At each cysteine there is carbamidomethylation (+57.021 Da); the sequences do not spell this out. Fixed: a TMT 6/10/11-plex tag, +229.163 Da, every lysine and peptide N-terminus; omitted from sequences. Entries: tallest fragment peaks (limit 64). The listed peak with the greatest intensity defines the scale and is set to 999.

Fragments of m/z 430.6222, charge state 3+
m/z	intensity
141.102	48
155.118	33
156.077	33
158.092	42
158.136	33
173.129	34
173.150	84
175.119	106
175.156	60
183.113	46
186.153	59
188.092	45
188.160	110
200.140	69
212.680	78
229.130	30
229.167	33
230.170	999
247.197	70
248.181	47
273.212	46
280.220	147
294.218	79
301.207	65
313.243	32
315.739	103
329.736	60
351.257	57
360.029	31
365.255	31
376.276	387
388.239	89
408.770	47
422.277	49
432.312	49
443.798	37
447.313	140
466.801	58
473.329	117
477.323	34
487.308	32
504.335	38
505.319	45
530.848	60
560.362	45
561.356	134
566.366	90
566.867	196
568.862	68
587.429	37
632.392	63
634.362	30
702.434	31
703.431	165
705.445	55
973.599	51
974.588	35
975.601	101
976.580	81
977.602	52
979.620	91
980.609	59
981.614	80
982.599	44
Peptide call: KAAGGAK
Est. probability: 99%
Chemical formula: C49[13C]12H107N12[15N]3O14; Calculated monoisotopic mass: 1288.8436 Da; Precursor mass error: +0.9 ppm; Share of listed intensity explained: 41%; Cleavages seen: 6 of 6; From protein: Histone H1.4 (H1-4, P43274); Location: 26-32; Order not shown by the fragments: none
Annotated peaks:
141.102	48	?
155.118	33	?
156.077	33	?
158.092	42	?
158.136	33	?
173.129	34	?
173.150	84	?
175.119	106	?
175.156	60	?
183.113	46	?
186.153	59	?
188.092	45	?
188.160	110	?
200.140	69	?
212.680	78	?
229.130	30	?
229.167	33	?
230.170	999	whole tag
247.197	70	?
248.181	47	?
273.212	46	?
280.220	147	?
294.218	79	b1++
301.207	65	?
313.243	32	?
315.739	103	?
329.736	60	b2++
351.257	57	?
360.029	31	?
365.255	31	b3++
376.276	387	y1
388.239	89	?
408.770	47	?
422.277	49	b5++
432.312	49	?
443.798	37	?
447.313	140	y2
466.801	58	?
473.329	117	?
477.323	34	?
487.308	32	y3-NH3
504.335	38	y3
505.319	45	?
530.848	60	?
560.362	45	?
561.356	134	y4
566.366	90	?
566.867	196	?
568.862	68	?
587.429	37	b1
632.392	63	y5
634.362	30	?
702.434	31	?
703.431	165	y6
705.445	55	?
973.599	51	?
974.588	35	?
975.601	101	?
976.580	81	?
977.602	52	?
979.620	91	?
980.609	59	?
981.614	80	?
982.599	44	?

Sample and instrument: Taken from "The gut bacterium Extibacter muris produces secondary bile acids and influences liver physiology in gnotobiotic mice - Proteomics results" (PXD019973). The sample was prepared from Mus musculus. Conditions of this sample: material: liver. Proteins were cut into peptides with trypsin. Spectra were acquired on Q Exactive HF.